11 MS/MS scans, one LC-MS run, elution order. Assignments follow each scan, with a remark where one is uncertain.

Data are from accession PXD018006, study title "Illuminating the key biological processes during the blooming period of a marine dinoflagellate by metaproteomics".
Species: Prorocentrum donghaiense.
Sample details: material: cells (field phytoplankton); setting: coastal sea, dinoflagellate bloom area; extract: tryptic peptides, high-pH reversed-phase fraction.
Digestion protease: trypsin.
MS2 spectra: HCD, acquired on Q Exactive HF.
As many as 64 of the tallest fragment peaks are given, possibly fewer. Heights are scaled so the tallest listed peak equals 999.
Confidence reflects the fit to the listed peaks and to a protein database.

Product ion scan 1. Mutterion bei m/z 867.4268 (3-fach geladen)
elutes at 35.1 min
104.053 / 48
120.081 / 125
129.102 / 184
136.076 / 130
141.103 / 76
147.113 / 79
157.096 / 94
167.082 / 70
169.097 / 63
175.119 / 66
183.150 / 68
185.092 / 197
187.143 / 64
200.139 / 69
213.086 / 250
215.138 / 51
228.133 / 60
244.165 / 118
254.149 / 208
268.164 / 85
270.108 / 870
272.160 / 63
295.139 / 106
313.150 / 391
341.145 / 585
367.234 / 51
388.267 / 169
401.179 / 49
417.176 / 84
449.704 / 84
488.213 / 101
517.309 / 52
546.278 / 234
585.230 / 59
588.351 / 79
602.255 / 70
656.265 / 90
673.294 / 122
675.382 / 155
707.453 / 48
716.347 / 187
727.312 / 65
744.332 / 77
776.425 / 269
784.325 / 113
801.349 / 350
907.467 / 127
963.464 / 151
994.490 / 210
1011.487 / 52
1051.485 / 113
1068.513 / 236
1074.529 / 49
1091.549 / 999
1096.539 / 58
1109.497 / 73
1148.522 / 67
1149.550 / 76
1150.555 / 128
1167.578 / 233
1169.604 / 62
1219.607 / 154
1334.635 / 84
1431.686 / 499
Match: APGDFANAGPLGVPNGAPSM(ox)TSAEARK picked at isotope +1, favoured; PAGDFANAGPLGVPNGAPSM(ox)TSAEARK picked at isotope +1, outside chance
The order of two neighbouring residues is in doubt.
Fragment matches under the best match: 104.053 (immonium M), 120.081 (immonium F), 129.102 (y1-H2O), 141.103 (a2), 147.113 (y1), 169.097 (b2), 254.149 (int. GVP), 268.164 (int. GPL), 270.108 (int. PGD), 313.150 (a4), 341.145 (b4), 367.234 (int. PLGV), 417.176 (int. PGDF), 488.213 (b5), 602.255 (int. PGDFAN), 656.265 (b7-NH3), 673.294 (b7), 744.332 (b8), 784.325 (b9-NH3), 801.349 (b9), 1011.487 (b11), 1051.485 (b12-NH3), 1068.513 (b12), 1150.555 (b13-NH3), 1167.578 (b13)

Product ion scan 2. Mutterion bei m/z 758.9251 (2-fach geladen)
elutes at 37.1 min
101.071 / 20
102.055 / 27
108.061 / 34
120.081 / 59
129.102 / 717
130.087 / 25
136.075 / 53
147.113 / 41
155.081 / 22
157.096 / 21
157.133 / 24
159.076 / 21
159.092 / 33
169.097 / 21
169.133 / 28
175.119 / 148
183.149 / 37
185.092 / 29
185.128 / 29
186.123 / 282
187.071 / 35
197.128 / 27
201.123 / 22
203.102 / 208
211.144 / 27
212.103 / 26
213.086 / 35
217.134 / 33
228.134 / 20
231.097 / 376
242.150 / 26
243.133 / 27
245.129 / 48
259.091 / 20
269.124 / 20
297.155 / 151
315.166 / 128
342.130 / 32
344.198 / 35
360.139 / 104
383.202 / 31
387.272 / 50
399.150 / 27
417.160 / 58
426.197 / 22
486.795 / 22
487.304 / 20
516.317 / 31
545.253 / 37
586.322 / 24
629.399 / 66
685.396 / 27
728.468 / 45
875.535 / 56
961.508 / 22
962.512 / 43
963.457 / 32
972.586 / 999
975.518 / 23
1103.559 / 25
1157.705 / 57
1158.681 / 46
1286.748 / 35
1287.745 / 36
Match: none found

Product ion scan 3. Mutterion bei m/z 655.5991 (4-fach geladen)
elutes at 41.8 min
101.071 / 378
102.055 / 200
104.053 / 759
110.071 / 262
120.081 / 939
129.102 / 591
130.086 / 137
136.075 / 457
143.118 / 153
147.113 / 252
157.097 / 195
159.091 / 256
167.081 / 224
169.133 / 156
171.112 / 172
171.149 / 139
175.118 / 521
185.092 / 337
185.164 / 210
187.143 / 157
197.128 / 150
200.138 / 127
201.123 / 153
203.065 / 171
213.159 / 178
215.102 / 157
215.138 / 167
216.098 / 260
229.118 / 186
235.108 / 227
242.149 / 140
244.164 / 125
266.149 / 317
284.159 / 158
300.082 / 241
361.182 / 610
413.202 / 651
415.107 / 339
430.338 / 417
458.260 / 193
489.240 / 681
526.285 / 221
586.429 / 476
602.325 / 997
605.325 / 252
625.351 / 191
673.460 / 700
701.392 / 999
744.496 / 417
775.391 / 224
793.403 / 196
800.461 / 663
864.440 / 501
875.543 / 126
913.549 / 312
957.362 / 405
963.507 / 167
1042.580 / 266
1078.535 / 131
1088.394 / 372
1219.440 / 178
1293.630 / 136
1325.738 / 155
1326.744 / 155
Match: KTEVFSTAVDSQPSVEIVVLQGER picked at isotope +1, secure
Modified residues: none
Theoretical neutral mass: 2617.3599 Da
Cleavages seen: 15 of 23
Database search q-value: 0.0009
Fragment matches: 101.071 (immonium Q), 102.055 (immonium E), 120.081 (immonium F), 175.118 (y1), 266.149 (int. PSV-H2O), 284.159 (int. PSV), 361.182 (y3), 413.202 (int. PSVE), 458.260 (b4), 489.240 (y4), 526.285 (int. PSVEI), 602.325 (y5), 605.325 (b5), 625.351 (int. PSVEIV), 701.392 (y6), 775.391 (b7-H2O), 793.403 (b7), 800.461 (y7), 864.440 (b8), 913.549 (y8), 963.507 (b9), 1042.580 (y9), 1078.535 (b10), 1293.630 (b12), 1325.738 (y12), 1326.744 (y12 13C)

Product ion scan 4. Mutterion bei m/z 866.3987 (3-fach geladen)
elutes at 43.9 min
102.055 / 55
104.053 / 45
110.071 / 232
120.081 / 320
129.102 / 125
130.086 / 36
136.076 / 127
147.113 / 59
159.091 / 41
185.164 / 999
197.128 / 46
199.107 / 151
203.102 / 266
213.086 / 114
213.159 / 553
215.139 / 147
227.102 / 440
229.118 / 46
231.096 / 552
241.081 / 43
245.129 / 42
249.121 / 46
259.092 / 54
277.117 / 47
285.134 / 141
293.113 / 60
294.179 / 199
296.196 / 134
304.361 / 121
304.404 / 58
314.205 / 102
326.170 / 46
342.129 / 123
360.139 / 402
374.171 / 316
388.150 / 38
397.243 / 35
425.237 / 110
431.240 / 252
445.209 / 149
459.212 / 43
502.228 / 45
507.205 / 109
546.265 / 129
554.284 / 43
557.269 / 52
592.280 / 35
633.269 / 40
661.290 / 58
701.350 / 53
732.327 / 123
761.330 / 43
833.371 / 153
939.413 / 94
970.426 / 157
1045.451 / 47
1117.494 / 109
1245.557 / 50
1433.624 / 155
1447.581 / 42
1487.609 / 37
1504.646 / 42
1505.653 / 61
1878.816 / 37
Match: VLTEEFPEFAGMQFHTADDHFK picked at isotope +1, secure
Modified residues: none
Theoretical neutral mass: 2595.1740 Da
Cleavages seen: 15 of 21
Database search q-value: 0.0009
Fragment matches: 102.055 (immonium E), 104.053 (immonium M), 110.071 (immonium H), 120.081 (immonium F), 129.102 (y1-H2O), 130.086 (y1-NH3), 147.113 (y1), 185.164 (a2), 197.128 (int. LT-H2O), 199.107 (int. PE-CO), 203.102 (int. TE-CO), 213.086 (int. TE-H2O), 213.159 (b2), 215.139 (int. LT), 227.102 (int. PE), 231.096 (int. TE), 241.081 (int. EE-H2O), 245.129 (int. FP), 249.121 (int. EF-CO), 259.092 (int. EE), 277.117 (int. EF), 285.134 (int. FH), 294.179 (y2), 296.196 (b3-H2O), 314.205 (b3), 342.129 (int. TEE-H2O), 360.139 (int. TEE), 374.171 (int. EFP), 425.237 (b4-H2O), 431.240 (y3), 445.209 (int. PEFA), 502.228 (int. PEFAG), 507.205 (int. TEEF), 546.265 (y4), 554.284 (b5-H2O), 633.269 (int. PEFAGM), 661.290 (y5), 701.350 (b6-H2O), 732.327 (y6), 833.371 (y7), 939.413 (y16 2+), 970.426 (y8), 1117.494 (y9), 1245.557 (y10), 1433.624 (y12), 1487.609 (y13-NH3), 1504.646 (y13), 1505.653 (y13 13C)

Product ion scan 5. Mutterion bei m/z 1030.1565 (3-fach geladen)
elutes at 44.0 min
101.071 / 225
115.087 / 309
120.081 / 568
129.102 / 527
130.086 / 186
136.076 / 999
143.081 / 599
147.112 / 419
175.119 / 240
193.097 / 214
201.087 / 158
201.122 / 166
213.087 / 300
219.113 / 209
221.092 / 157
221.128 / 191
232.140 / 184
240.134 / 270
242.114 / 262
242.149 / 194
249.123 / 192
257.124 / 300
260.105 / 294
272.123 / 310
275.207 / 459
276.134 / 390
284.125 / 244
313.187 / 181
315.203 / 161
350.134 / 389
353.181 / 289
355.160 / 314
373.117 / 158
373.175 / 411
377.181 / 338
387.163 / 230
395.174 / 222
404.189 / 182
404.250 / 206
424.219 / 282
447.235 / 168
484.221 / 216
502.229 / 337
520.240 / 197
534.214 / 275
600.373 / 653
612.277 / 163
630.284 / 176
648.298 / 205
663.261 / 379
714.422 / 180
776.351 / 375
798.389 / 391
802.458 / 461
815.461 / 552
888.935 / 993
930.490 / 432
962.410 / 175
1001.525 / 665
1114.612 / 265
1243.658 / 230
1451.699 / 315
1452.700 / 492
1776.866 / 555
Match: AAETFQQLAMGYPGSYEEIADTNPVEKK picked at isotope +1, secure
Modified residues: none
Theoretical neutral mass: 3086.4543 Da
Cleavages seen: 17 of 27
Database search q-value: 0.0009
Fragment matches: 101.071 (immonium Q), 115.087 (a2), 120.081 (immonium F), 129.102 (y1-H2O), 130.086 (y1-NH3), 136.076 (immonium Y), 143.081 (b2), 147.112 (y1), 193.097 (int. GY-CO), 201.087 (int. AE), 221.092 (int. GY), 221.128 (int. TF-CO), 242.114 (int. PGS), 242.149 (int. QL), 249.123 (int. TF), 257.124 (int. QQ), 260.105 (int. AMG), 272.123 (b3), 275.207 (y2), 276.134 (int. FQ), 313.187 (int. QLA), 355.160 (b4-H2O), 373.175 (b4), 377.181 (int. TFQ), 404.189 (int. FQQ), 404.250 (y3), 502.229 (b5-H2O), 520.240 (b5), 600.373 (y5), 630.284 (b6-H2O), 648.298 (b6), 663.261 (int. PGSYEE), 714.422 (y6), 776.351 (b7), 815.461 (y7), 888.935 (y16 2+), 930.490 (y8), 1001.525 (y9), 1114.612 (y10), 1243.658 (y11), 1776.866 (y16)

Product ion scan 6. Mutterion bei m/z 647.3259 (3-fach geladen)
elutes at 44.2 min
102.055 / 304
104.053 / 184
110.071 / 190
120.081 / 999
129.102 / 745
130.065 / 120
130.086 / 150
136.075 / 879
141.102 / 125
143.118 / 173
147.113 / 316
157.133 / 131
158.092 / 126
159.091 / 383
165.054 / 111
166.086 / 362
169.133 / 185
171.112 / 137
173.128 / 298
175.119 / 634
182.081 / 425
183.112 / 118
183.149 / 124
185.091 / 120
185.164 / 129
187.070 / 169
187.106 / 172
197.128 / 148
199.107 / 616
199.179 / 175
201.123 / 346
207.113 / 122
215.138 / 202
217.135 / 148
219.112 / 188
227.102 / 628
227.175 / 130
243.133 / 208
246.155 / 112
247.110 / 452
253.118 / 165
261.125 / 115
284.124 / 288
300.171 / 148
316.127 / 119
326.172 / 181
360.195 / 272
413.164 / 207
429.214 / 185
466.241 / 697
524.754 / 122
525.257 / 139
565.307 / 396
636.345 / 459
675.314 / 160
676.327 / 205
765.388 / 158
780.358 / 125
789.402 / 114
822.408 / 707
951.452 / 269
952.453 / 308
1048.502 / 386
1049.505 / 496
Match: VM(ox)IWELTPEGEAVGYAR picked at isotope +3, secure
Modified residues: oxidation on M2
Theoretical neutral mass: 1935.9400 Da
Cleavages seen: 12 of 16
Fragment matches: 102.055 (immonium E), 104.053 (immonium M), 136.075 (immonium Y), 158.092 (y1-NH3), 159.091 (immonium W), 175.119 (y1), 183.112 (b2-CH4SO), 246.155 (y2), 247.110 (b2), 284.124 (int. PEG), 360.195 (b3), 413.164 (int. PEGE), 429.214 (int. IWE), 466.241 (y4), 524.754 (y10 2+), 525.257 (y10 2+ 13C), 565.307 (y5), 636.345 (y6), 675.314 (b5), 765.388 (y7), 822.408 (y8), 951.452 (y9), 952.453 (y9 13C), 1048.502 (y10), 1049.505 (y10 13C)

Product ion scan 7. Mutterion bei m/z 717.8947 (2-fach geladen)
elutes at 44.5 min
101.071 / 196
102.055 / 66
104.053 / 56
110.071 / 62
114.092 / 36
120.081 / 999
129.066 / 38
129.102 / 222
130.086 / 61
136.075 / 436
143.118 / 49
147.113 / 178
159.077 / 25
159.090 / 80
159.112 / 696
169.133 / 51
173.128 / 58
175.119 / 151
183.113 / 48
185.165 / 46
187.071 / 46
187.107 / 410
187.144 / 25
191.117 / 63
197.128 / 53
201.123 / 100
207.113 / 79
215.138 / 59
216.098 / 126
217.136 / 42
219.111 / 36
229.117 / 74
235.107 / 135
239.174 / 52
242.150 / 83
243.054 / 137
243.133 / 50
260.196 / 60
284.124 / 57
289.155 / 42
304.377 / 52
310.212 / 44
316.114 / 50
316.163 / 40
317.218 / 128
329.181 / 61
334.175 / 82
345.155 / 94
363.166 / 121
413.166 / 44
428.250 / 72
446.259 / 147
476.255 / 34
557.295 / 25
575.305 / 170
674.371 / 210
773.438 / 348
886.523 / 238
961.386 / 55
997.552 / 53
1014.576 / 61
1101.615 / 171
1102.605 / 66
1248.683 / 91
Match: no confident match

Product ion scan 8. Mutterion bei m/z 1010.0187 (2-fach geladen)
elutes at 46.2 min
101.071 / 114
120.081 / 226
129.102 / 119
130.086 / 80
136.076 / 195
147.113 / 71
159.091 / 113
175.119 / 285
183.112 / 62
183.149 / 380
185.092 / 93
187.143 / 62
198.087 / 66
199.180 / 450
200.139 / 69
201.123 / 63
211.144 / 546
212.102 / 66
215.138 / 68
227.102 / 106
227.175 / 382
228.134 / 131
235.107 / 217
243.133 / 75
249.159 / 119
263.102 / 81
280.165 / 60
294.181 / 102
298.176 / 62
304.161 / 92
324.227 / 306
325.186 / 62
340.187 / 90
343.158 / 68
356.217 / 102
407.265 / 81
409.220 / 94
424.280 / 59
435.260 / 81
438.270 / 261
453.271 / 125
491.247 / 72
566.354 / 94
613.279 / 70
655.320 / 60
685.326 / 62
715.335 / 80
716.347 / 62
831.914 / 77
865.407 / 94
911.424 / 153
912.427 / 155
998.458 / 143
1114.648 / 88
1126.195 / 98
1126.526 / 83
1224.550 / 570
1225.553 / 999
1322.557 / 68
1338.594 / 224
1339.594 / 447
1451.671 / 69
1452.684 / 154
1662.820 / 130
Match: LIEPLLN(deam)PESPEFEYAR picked at isotope +1, favoured; LIEPLLNPESPEFEYAR picked at isotope +2, outside chance
A deamidated peptide is hard to tell from a heavier isotope of the unmodified one.
Fragment matches under the best match: 120.081 (immonium F), 136.076 (immonium Y), 175.119 (y1), 199.180 (a2), 227.175 (b2), 324.227 (int. PLL), 340.187 (int. IEP), 356.217 (b3), 409.220 (y3), 435.260 (b4-H2O), 453.271 (b4), 566.354 (b5), 685.326 (y5), 831.914 (y14 2+), 911.424 (y7), 912.427 (y7 13C), 998.458 (y8), 1224.550 (y10), 1225.553 (y10 13C), 1322.557 (y11-NH3), 1339.594 (y11), 1452.684 (y12), 1662.820 (y14)

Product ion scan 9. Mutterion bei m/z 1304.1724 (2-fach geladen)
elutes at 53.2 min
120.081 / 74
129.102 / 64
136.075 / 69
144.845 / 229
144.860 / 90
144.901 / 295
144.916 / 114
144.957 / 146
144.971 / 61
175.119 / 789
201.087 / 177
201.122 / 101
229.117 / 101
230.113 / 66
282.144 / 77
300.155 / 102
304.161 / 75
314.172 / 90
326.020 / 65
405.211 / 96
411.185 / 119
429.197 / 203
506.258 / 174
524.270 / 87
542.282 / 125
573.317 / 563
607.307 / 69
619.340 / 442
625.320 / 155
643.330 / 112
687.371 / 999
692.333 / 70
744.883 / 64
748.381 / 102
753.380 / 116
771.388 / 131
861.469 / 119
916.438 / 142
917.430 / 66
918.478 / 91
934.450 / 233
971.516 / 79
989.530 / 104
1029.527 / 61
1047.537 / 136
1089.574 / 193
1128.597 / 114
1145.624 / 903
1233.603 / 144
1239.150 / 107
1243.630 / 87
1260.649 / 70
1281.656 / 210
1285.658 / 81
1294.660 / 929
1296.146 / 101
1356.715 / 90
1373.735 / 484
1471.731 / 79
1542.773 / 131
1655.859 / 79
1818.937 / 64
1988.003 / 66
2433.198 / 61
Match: EVAELTQYIADLDAGRIELTTER picked at isotope +1, secure
Modified residues: none
Theoretical neutral mass: 2605.3235 Da
Cleavages seen: 20 of 22
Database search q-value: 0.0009
Fragment matches: 136.075 (immonium Y), 175.119 (y1), 201.087 (int. AE), 201.122 (a2), 229.117 (b2), 230.113 (int. TQ), 282.144 (b3-H2O), 300.155 (b3), 304.161 (y2), 314.172 (int. AEL), 405.211 (y3), 411.185 (b4-H2O), 429.197 (b4), 506.258 (y4), 524.270 (b5-H2O), 542.282 (b5), 619.340 (y5), 625.320 (b6-H2O), 643.330 (b6), 687.371 (y12 2+), 744.883 (y13 2+), 748.381 (y6), 753.380 (b7-H2O), 771.388 (b7), 861.469 (y7), 916.438 (b8-H2O), 917.430 (b8-NH3), 918.478 (y16 2+), 934.450 (b8), 1029.527 (b9-H2O), 1047.537 (b9), 1089.574 (y19 2+), 1128.597 (y10-NH3), 1145.624 (y10), 1233.603 (b11), 1239.150 (y22 2+), 1243.630 (y11-NH3), 1260.649 (y11), 1294.660 (prec-H2O 2+), 1356.715 (y12-NH3), 1373.735 (y12), 1471.731 (y13-NH3), 1542.773 (y14-NH3), 1655.859 (y15-NH3), 1818.937 (y16-NH3), 1988.003 (b18)

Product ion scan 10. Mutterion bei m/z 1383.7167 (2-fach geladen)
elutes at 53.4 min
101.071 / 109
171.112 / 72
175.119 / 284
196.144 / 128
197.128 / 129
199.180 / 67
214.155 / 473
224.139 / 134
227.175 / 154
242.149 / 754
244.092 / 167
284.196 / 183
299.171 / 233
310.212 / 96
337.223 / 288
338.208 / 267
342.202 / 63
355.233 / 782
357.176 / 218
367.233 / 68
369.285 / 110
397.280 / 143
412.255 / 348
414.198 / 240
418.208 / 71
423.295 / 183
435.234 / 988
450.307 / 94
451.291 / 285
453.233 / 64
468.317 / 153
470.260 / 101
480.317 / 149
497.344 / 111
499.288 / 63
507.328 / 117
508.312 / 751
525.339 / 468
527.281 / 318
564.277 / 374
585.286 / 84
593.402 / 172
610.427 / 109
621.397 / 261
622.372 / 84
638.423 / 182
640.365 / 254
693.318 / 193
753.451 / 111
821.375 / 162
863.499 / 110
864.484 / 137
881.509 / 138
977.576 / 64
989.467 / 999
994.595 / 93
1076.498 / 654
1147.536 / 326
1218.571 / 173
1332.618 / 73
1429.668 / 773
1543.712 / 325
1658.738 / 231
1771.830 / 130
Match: QILLGIQDLLDNPNAASPAQEEPYR picked at isotope +1, secure
Modified residues: none
Theoretical neutral mass: 2764.4032 Da
Cleavages seen: 20 of 24
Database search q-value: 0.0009
Fragment matches: 101.071 (a1), 171.112 (int. LG), 175.119 (y1), 199.180 (int. IL-CO), 214.155 (a2), 224.139 (b2-H2O), 227.175 (int. IL), 242.149 (b2), 244.092 (int. QD), 284.196 (int. LLG), 299.171 (int. GIQ), 337.223 (b3-H2O), 338.208 (b3-NH3), 342.202 (int. DLL), 355.233 (b3), 357.176 (int. IQD), 397.280 (int. ILLG), 412.255 (int. LGIQ), 414.198 (int. GIQD), 418.208 (y3-NH3), 435.234 (y3), 450.307 (b4-H2O), 451.291 (b4-NH3), 468.317 (b4), 470.260 (int. IQDL), 497.344 (a5), 507.328 (b5-H2O), 508.312 (b5-NH3), 525.339 (b5), 564.277 (y4), 610.427 (a6), 621.397 (b6-NH3), 638.423 (b6), 693.318 (y5), 821.375 (y6), 863.499 (b8-H2O), 864.484 (b8-NH3), 881.509 (b8), 989.467 (y8), 994.595 (b9), 1076.498 (y9), 1147.536 (y10), 1218.571 (y11), 1332.618 (y12), 1429.668 (y13), 1543.712 (y14), 1658.738 (y15), 1771.830 (y16)

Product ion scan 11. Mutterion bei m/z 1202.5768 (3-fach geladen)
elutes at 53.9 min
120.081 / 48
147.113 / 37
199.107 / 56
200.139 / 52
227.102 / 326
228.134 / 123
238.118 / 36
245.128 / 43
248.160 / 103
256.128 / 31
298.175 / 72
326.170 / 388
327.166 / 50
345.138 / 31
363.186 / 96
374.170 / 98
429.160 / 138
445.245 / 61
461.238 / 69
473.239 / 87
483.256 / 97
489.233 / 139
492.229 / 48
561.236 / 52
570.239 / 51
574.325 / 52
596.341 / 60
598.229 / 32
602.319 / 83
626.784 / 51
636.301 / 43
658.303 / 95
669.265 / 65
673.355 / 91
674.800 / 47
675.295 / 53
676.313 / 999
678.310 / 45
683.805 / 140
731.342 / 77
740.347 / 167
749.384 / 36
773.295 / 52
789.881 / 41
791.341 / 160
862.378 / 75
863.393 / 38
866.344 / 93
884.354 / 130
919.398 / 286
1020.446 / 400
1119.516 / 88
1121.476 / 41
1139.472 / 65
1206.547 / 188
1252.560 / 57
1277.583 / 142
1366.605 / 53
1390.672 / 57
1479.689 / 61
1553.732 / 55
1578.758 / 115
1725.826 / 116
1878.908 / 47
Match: EMAAHAEGSPSALNIVFPEVYLASVTGADPSEDTK picked at isotope +2, secure
Modified residues: none
Theoretical neutral mass: 3602.7087 Da
Cleavages seen: 21 of 34
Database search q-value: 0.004
Fragment matches: 120.081 (immonium F), 147.113 (y1), 199.107 (int. PE-CO), 200.139 (int. LN-CO), 227.102 (int. PE), 228.134 (int. LN), 238.118 (int. PSA-H2O), 245.128 (int. FP), 248.160 (y2), 256.128 (int. PSA), 326.170 (int. PEV), 345.138 (int. AEGS), 363.186 (y3), 374.170 (int. FPE), 429.160 (int. DPSE), 473.239 (int. VFPE), 483.256 (int. PSALN), 489.233 (int. PEVY), 492.229 (y4), 561.236 (b12-H2O 2+), 570.239 (b12 2+), 596.341 (int. PSALNI), 602.319 (int. PEVYL), 626.784 (b13 2+), 658.303 (y6-H2O), 673.355 (int. PEVYLA), 674.800 (b14-H2O 2+), 675.295 (b14-NH3 2+), 676.313 (y6), 683.805 (b14 2+), 731.342 (b15-H2O 2+), 740.347 (b15 2+), 789.881 (b16 2+), 791.341 (y7), 862.378 (y8), 866.344 (b9-H2O), 884.354 (b9), 919.398 (y9), 1020.446 (y10), 1119.516 (y11), 1121.476 (b12-H2O), 1139.472 (b12), 1206.547 (y12), 1252.560 (b13), 1277.583 (y13), 1366.605 (b14), 1390.672 (y14), 1479.689 (b15), 1553.732 (y15), 1578.758 (b16), 1725.826 (b17), 1878.908 (y18)